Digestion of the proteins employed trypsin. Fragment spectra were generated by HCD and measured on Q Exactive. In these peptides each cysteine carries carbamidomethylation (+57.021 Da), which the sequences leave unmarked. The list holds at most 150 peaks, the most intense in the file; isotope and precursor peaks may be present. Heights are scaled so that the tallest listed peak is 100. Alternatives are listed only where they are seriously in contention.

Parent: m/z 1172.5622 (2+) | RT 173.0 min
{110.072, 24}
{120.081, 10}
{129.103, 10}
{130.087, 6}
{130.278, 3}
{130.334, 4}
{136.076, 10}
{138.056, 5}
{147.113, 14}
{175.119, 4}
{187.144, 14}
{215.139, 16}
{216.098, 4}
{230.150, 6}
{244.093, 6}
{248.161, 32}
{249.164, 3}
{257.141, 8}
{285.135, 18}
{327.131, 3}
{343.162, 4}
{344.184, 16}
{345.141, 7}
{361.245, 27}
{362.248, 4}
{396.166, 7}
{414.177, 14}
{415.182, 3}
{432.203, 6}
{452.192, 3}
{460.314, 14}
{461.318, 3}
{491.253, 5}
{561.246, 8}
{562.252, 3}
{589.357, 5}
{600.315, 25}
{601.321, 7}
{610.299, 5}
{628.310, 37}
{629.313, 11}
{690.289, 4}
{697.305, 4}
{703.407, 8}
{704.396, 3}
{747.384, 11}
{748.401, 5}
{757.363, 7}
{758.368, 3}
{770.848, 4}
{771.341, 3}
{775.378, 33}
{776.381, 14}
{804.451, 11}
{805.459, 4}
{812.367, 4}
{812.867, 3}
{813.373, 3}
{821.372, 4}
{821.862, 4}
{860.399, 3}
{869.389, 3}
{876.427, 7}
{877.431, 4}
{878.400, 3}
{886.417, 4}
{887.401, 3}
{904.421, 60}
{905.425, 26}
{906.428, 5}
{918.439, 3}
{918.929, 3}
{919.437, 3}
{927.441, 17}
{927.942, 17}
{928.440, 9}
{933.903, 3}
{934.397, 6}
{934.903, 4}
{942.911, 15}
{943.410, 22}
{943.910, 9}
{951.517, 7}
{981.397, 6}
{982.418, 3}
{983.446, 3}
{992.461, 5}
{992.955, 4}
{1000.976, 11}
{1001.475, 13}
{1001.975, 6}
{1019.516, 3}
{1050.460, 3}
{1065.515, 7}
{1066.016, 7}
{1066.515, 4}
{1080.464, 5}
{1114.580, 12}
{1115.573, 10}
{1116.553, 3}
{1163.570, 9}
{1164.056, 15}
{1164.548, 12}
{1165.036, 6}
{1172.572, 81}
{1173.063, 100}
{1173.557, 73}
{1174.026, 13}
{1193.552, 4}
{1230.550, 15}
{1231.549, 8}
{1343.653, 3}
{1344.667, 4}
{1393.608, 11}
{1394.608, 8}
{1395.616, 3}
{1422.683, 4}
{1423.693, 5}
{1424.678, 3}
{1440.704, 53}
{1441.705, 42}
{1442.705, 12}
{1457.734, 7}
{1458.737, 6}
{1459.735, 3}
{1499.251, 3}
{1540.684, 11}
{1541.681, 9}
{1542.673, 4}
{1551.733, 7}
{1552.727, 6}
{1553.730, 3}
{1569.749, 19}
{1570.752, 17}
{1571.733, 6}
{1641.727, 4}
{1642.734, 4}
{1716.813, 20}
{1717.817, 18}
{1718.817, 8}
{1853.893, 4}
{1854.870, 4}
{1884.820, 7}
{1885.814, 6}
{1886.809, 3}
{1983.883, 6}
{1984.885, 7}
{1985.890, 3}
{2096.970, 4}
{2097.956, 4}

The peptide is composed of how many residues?
Length: 19 residues.

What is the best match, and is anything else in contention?
TLEFHFEPNDYFTNEVLTK
Reliability: 99%
Close rivals: -

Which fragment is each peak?
ion	m/z
p++	1172.572
b7+	904.421
y12+	1440.704
y12+ iso1	1441.705
b5+	628.310
b6+	775.378
y2+	248.161
y3+	361.245
b7+ iso1	905.425
a5+	600.315
imm. H	110.072
b15++ iso1	943.410
y14+	1716.813
y13+	1569.749
FH internal	285.135
y14+ iso1	1717.817
y15++	927.441
y15++ iso1	927.942
y13+ iso1	1570.752
b2+	215.139
b3+	344.184
p-NH3++	1164.056
b15++	942.911
b10+	1230.550
b6+ iso1	776.381
y4+	460.314
EFH internal	414.177
y1+	147.113
a2+	187.144
y16++ iso1	1001.475
y12+ iso2	1442.705
p-NH3++ iso1	1164.548
y9+	1114.580
b5+ iso1	629.313
y16++	1000.976
y7+	804.451
a6+	747.384
b12+	1540.684
b11+	1393.608
y1-H2O+	129.103
imm. F	120.081
imm. Y	136.076
p-H2O++	1163.570
b12+ iso1	1541.681
y15++ iso2	928.440
b15++ iso2	943.910
b10+ iso1	1231.549
b11+ iso1	1394.608
y6+	703.407
y14+ iso2	1718.817
EFHF internal	561.246
FH-CO internal	257.141
y8+	951.517
b15+	1884.820
a7+	876.427
a5+ iso1	601.321
TNE internal	345.141
b6-H2O+	757.363
EFH-H2O internal	396.166
y13-H2O+	1551.733
b16+ iso1	1984.885
b15+ iso1	1885.814
b15-NH3++	934.397
y1-NH3+	130.087
NE internal	244.093
y13-H2O+ iso1	1552.727
FHF internal	432.203
b16+	1983.883
y2-H2O+	230.150
y16++ iso2	1001.975
b7+ iso2	906.428
y5+	589.357
b5-H2O+	610.299
b4+	491.253
y12-NH3+	1423.693
b7-H2O+	886.417
TN internal	216.098
y15+	1853.893
y11+ iso1	1344.667
b11++	697.305
a7+ iso1	877.431
b17+ iso1	2097.956
b12+ iso2	1542.673
b13+	1641.727
y7+ iso1	805.459
y12-H2O+	1422.683
NEV internal	343.162
b13++	821.372
y3+ iso1	362.248
b13+ iso1	1642.734
b15-NH3++ iso1	934.903
b17+	2096.970
b12++	770.848
b13-H2O++	812.367
b14-H2O++	869.389
EFH internal iso1	415.182
b16+ iso2	1985.890
y4+ iso1	461.318
y11+	1343.653
EFHF internal iso1	562.252
y2+ iso1	249.164
b15-H2O++	933.903
b15+ iso2	1886.809
b13-H2O++ iso1	812.867
b11+ iso2	1395.616
y15-H2O++	918.439
PND internal	327.131
b14++	878.400
b6-H2O+ iso1	758.368
y13-H2O+ iso2	1553.730
b13-H2O++ iso2	813.373
y15-NH3++ iso1	919.437
y15-NH3++	918.929

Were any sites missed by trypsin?
No site was missed.